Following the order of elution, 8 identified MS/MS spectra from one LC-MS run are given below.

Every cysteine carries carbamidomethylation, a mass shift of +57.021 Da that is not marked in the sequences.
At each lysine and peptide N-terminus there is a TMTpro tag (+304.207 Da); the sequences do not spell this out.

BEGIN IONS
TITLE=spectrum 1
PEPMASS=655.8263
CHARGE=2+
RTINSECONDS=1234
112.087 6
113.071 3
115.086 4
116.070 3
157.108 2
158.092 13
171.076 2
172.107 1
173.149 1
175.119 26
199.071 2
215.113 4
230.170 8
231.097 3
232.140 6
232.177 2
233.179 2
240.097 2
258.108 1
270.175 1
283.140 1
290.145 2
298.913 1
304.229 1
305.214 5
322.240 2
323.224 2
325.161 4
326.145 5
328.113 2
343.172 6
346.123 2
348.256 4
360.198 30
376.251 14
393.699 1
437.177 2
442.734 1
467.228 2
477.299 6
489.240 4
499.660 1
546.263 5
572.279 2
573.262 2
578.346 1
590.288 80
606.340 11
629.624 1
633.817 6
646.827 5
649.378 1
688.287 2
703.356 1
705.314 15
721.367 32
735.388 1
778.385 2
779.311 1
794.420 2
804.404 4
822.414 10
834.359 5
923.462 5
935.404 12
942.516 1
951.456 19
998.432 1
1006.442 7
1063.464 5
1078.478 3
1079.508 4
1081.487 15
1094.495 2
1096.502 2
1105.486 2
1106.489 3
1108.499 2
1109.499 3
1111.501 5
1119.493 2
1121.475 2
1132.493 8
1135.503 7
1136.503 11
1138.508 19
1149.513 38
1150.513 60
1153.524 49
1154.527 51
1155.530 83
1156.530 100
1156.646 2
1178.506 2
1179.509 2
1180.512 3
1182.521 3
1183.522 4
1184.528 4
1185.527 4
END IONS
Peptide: ATEDTEQGR
Estimated confidence: 99%
Not ruled out: none close
Residues the ladder does not order: none
Marked peaks: imm R-NH3 112.09, y_1-H2O 157.11, y_1-NH3 158.09, y_1 175.12, y_2-NH3 215.11, y_2 232.14, tag ion 305.21, internal-TED-H2O 328.11, y_3-NH3 343.17, internal-TED 346.12, a_1 348.26, y_3 360.20, b_1 376.25, b_2 477.30, y_4 489.24, y_5-H2O 572.28, y_5-NH3 573.26, a_3 578.35, y_5 590.29, b_3 606.34, prec-H2O^2 646.83, y_6-NH3 688.29, b_4-H2O 703.36, y_6 705.31, b_4 721.37, a_5 794.42, b_5-H2O 804.40, b_5 822.41, y_7 834.36, a_6 923.46, y_8 935.40, b_6 951.46, b_7 1079.51

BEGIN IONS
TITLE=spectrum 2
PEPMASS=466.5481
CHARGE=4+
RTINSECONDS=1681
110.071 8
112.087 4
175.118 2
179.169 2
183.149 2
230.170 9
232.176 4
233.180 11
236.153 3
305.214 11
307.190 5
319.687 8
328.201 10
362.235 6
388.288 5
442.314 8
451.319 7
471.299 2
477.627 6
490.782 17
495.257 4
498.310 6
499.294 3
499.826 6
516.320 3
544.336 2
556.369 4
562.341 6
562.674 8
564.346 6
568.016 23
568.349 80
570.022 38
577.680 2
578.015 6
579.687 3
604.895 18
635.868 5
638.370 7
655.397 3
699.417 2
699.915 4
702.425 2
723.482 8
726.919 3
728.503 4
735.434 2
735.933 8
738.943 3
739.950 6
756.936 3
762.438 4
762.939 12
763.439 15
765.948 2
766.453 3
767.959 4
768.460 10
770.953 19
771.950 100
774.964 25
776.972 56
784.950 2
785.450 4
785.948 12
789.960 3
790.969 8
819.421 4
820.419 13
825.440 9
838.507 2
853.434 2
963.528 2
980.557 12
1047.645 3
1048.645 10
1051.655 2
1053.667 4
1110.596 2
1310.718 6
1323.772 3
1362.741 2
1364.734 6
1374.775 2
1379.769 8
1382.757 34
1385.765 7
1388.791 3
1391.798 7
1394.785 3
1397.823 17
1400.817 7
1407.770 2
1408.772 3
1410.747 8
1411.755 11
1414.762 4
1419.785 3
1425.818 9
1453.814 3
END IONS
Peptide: GHRPLDKK
Estimated confidence: 90%
Not ruled out: none close
Residues the ladder does not order: none
Marked peaks: imm H 110.07, imm R-NH3 112.09, tag ion 305.21, b_3-NH3^2 319.69, b_3^2 328.20, b_1 362.24, y_2^2 442.31, y_1 451.32, a_2 471.30, b_6^2 490.78, b_2 499.29, y_3^2 499.83, y_4^2 556.37, y_5^2 604.90, b_3-NH3 638.37, b_3 655.40, b_6-NH3 963.53, b_6 980.56

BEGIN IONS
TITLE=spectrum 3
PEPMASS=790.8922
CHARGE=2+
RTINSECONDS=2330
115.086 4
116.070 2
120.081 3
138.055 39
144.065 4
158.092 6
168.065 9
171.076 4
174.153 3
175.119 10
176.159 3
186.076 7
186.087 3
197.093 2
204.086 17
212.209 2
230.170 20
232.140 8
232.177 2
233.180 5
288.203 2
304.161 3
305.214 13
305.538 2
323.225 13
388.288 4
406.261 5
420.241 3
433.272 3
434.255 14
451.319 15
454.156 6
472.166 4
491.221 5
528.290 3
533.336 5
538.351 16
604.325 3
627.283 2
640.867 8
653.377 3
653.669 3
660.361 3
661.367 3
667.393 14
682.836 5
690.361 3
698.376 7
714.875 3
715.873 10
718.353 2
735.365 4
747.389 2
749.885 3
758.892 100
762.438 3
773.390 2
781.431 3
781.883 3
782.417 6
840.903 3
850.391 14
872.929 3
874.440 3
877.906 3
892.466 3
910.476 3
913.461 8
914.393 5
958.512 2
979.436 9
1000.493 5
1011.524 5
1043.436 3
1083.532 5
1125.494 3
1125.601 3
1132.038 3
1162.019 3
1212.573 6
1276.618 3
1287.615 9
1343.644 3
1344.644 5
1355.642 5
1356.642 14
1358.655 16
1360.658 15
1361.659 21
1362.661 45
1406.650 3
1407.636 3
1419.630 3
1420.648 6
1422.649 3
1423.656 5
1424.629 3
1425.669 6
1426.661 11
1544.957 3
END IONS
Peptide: EM[+15.9949]SMDESK
Estimated confidence: 90%
Not ruled out: none close
Residues the ladder does not order: none
Marked peaks: tag ion 305.21, a_1 406.26, b_1 434.26, y_1 451.32, y_2 538.35, b_3-CH4SO 604.33, y_3 667.39, b_4-CH4SO 735.37, prec-CH4SO^2 758.89, prec-H2O^2 781.88, y_4 782.42, b_5-CH4SO 850.39, y_5 913.46, b_5 914.39, b_6-CH4SO 979.44, y_6 1000.49, b_6 1043.44, y_7-CH4SO 1083.53

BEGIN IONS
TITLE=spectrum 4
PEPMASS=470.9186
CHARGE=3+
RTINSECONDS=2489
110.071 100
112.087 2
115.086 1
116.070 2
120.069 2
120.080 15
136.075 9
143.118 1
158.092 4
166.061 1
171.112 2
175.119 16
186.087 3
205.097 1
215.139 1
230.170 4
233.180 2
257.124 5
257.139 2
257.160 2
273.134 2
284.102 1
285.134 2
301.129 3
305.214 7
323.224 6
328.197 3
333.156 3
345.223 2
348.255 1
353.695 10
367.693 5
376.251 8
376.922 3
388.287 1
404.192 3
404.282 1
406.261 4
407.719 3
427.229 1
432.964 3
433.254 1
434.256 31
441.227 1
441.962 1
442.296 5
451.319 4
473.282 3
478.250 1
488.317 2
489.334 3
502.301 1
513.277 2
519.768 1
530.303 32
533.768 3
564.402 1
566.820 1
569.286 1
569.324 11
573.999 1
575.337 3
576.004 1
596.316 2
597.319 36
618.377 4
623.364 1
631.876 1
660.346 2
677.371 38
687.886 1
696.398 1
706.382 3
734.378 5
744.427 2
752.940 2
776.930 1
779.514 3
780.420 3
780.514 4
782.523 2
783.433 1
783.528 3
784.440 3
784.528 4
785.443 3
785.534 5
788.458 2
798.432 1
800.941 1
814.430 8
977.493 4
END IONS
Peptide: EYHFGQAVR
Estimated confidence: 99%
Not ruled out: none close
Residues the ladder does not order: none
Marked peaks: imm H 110.07, imm R-NH3 112.09, imm F 120.08, imm Y 136.08, internal-AV-CO 143.12, y_1-NH3 158.09, internal-AV 171.11, y_1 175.12, internal-GQ 186.09, internal-FG 205.10, internal-GQA 257.12, y_5-NH3^2 257.14, y_2-NH3 257.16, internal-YH-CO 273.13, internal-HF 285.13, internal-YH 301.13, tag ion 305.21, y_3-NH3 328.20, internal-FGQ 333.16, y_3 345.22, b_3^2 367.69, internal-FGQA 404.19, a_1 406.26, y_7^2 407.72, b_1 434.26, b_4^2 441.23, y_4 473.28, y_5-NH3 513.28, y_5 530.30, b_6^2 533.77, b_7^2 569.29, a_2 569.32, b_2 597.32, y_6-NH3 660.35, y_6 677.37, a_3 706.38, b_3 734.38, y_7 814.43, y_8 977.49

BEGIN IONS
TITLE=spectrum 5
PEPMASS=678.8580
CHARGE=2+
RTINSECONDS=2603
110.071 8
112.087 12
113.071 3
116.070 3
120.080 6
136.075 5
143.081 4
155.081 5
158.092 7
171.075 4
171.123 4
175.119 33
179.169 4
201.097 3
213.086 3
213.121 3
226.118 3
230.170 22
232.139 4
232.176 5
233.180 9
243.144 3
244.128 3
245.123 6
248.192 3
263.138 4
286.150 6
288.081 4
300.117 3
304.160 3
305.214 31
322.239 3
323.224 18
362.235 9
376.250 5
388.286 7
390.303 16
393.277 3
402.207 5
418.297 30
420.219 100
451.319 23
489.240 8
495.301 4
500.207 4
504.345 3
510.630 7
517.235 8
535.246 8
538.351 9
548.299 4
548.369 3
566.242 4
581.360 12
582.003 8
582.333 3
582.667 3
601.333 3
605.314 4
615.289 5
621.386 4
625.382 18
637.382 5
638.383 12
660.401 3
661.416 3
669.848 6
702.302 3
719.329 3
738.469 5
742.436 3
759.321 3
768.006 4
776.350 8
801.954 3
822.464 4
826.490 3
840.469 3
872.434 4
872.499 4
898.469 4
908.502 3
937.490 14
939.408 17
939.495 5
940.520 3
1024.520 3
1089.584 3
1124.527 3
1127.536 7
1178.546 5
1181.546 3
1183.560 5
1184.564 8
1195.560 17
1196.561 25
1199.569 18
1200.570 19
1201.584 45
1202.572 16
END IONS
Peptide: IYGPSDSASR
Estimated confidence: 99%
Not ruled out: none close
Residues the ladder does not order: P4-S5, A8-S9
Marked peaks: imm R-NH3 112.09, imm Y 136.08, y_1-NH3 158.09, y_1 175.12, y_2-NH3 245.12, internal-PSD 300.12, tag ion 305.21, a_1 390.30, y_4-H2O 402.21, b_1 418.30, y_4 420.22, y_5-H2O 517.24, y_5 535.25, b_2 581.36, b_3 638.38, prec-H2O^2 669.85, y_7-NH3 702.30, y_7 719.33, y_8-NH3 759.32, y_8 776.35, b_5 822.46, b_6 937.49, y_9 939.41, b_7 1024.52

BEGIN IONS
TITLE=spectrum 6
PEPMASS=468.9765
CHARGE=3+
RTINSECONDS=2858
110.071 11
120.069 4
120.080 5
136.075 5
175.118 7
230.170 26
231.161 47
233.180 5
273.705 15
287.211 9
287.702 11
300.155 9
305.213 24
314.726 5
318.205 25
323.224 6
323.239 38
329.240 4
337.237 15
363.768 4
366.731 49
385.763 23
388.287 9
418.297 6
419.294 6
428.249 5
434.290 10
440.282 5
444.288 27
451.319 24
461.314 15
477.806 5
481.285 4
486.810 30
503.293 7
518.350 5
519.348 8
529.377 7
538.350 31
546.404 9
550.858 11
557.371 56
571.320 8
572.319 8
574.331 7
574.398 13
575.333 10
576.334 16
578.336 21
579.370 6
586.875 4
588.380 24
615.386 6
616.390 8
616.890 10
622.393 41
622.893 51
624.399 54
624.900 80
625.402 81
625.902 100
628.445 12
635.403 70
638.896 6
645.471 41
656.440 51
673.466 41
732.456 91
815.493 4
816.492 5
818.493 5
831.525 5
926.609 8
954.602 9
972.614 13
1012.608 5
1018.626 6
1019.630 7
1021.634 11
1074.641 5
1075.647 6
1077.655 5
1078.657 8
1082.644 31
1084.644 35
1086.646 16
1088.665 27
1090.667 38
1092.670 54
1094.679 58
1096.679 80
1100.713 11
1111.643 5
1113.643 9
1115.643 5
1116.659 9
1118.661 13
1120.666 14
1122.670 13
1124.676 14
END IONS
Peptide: RLVPPSK
Estimated confidence: 99%
Not ruled out: none close
Residues the ladder does not order: none
Marked peaks: b_1^2 231.16, b_2^2 287.70, tag ion 305.21, y_3^2 318.21, b_3^2 337.24, y_4^2 366.73, b_4^2 385.76, b_5^2 434.29, y_1 451.32, b_1 461.31, b_6^2 477.81, y_2 538.35, a_2 546.40, b_2-NH3 557.37, b_2 574.40, y_3 635.40, a_3 645.47, b_3-NH3 656.44, b_3 673.47, y_4 732.46, y_5 831.53, a_6 926.61, b_6 954.60

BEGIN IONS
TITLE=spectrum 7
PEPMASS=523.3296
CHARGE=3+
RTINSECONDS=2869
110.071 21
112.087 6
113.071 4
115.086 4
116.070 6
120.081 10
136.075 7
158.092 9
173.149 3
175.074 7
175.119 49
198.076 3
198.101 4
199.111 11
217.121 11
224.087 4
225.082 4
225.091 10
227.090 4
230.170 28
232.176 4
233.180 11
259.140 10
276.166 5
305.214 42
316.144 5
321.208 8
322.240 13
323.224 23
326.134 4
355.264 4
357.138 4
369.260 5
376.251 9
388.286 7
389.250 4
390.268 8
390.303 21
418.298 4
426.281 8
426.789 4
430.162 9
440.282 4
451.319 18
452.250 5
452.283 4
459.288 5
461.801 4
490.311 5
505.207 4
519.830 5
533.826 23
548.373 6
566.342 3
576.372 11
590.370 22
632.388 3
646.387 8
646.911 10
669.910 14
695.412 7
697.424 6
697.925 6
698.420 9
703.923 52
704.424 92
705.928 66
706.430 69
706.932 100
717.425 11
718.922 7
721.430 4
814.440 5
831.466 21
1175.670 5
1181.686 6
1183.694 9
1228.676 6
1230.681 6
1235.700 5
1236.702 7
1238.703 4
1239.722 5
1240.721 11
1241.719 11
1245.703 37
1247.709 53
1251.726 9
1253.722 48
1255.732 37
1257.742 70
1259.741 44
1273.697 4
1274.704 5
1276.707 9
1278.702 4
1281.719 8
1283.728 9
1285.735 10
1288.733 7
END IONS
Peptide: KNAGSLLTR
Estimated confidence: 90%
Not ruled out: none close
Residues the ladder does not order: none
Marked peaks: imm R-NH3 112.09, y_1-NH3 158.09, y_1 175.12, y_2-NH3 259.14, y_2 276.17, tag ion 305.21, b_1^2 369.26, y_3 389.25, b_2^2 426.28, b_3^2 461.80, b_4^2 490.31, b_5^2 533.83, b_6^2 590.37, y_6 646.39, b_7^2 646.91, y_7 717.43, y_8-NH3 814.44, y_8 831.47

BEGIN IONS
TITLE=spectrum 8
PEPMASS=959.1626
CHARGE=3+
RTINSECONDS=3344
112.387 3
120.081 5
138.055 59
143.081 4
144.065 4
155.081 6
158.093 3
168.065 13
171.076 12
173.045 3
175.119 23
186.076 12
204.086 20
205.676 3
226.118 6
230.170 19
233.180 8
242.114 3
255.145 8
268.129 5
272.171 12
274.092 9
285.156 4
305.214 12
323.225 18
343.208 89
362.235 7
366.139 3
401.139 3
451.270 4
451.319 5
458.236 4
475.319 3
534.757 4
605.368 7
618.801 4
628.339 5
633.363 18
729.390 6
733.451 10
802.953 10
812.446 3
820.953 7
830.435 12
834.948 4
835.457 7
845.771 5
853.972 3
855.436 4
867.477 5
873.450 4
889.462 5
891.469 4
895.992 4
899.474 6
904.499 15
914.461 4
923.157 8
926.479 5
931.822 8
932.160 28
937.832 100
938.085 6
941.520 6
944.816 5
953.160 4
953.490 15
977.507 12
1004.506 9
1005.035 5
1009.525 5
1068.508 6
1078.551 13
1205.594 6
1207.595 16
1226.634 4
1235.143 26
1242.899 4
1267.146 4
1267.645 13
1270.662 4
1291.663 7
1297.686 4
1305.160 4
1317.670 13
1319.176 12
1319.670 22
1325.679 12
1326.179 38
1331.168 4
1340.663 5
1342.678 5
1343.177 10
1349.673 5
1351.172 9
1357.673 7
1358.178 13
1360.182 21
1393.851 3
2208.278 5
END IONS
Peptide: RGDM[+15.9949]SSNPAKETFTTGLDAPR
Estimated confidence: 99%
Not ruled out: none close
Residues the ladder does not order: R1-D3, M4-S5, S6-N7, P8-A9, G16-L17
Marked peaks: imm F 120.08, y_1-NH3 158.09, y_1 175.12, y_2-NH3 255.15, y_2 272.17, tag ion 305.21, y_3 343.21, y_4 458.24, b_7^2 534.76, a_3 605.37, b_9^2 618.80, y_6 628.34, b_3 633.36, y_7 729.39, y_8 830.44, b_10^2 834.95, b_10^2 13C 835.46, b_11^2 899.47, y_14^2 904.50, prec-CH4SO^3 937.83, prec-H2O^3 953.16, prec-NH3^3 953.49, y_9 977.51, b_7-CH4SO 1004.51, y_16^2 1005.04, b_7 1068.51, y_10 1078.55, y_11 1207.60, b_18^2 1267.15, b_20-NH3^2 1342.68, b_20-NH3^2 13C 1343.18

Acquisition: This one is from Homo sapiens. Peptides were generated by digestion with trypsin. Precursors were fragmented using HCD; instrument: Orbitrap Exploris 480.